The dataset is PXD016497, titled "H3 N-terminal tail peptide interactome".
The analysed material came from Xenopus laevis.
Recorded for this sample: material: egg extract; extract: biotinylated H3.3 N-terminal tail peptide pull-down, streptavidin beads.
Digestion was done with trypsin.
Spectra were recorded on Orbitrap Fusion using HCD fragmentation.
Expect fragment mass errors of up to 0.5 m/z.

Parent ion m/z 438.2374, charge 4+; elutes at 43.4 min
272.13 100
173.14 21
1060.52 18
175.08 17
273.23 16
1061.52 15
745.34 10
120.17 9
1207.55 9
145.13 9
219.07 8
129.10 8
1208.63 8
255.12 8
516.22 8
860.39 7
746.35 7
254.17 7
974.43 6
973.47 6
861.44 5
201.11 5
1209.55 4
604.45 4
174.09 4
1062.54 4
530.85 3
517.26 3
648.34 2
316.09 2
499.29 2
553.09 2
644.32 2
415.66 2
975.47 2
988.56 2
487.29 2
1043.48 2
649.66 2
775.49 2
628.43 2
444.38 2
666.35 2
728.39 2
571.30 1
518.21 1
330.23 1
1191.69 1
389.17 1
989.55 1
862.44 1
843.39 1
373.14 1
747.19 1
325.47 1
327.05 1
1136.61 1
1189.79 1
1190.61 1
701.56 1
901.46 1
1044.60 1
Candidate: DREAWFPASFVRLR
ID confidence: very low, 30%
Other candidates: SIDFRIQQLQAM(+15.99)KR (very low, 10%)
The fragments do not clearly separate these candidates.
Precursor neutral mass: 1748.920 Da
Peak annotations (best match): 120.17 [Imm-F]; 175.08 [y1]; 201.11 [b3(2+)]; 254.17 [b2-H2O]; 255.12 [b2-NH3]; 272.13 [b2]; 316.09 [y8(3+)]; 530.85 [b9(2+)]; 604.45 [b10(2+)]; 973.47 [b8]; 1060.52 [b9]; 1061.52 [b9 isotope]; 1207.55 [b10]; 1208.63 [b10 isotope]